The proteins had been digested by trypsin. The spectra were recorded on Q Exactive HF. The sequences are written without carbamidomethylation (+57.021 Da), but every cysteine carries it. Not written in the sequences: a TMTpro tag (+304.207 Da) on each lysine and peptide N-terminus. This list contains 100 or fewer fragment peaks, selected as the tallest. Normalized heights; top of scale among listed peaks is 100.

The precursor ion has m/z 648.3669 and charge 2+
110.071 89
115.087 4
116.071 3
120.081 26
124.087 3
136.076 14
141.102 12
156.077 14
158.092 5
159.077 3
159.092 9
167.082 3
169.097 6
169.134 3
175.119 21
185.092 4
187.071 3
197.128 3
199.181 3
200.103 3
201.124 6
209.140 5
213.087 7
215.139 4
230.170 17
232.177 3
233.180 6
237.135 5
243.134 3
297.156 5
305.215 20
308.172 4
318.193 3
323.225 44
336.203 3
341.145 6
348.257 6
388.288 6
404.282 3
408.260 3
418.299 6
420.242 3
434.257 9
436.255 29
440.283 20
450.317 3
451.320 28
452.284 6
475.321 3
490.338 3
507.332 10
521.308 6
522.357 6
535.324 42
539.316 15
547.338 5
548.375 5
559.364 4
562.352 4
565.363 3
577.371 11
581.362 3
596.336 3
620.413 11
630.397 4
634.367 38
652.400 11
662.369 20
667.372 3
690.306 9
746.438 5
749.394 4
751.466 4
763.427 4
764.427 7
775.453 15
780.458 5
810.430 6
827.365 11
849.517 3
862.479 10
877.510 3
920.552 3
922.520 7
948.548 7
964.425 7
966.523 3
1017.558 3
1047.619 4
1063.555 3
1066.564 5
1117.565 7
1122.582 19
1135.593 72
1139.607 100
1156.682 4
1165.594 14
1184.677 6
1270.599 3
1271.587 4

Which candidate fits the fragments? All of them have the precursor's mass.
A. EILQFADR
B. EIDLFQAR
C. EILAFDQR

Chosen: B (EIDLFQAR). Ion types: b and y; matched: 5 for A, 9 for B and 5 for C.

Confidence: secure
Fragment matches: 175.119 is y1 +R, 634.367 is y5, 749.394 is y6 +D, 862.479 is y7 +I, 434.257 is b1 +E, 547.338 is b2 +I, 662.369 is b3 +D, 775.453 is b4 +L, 922.520 is b5 +F, 158.092 is y1-NH3, 120.081 is imm F, 305.215 is whole tag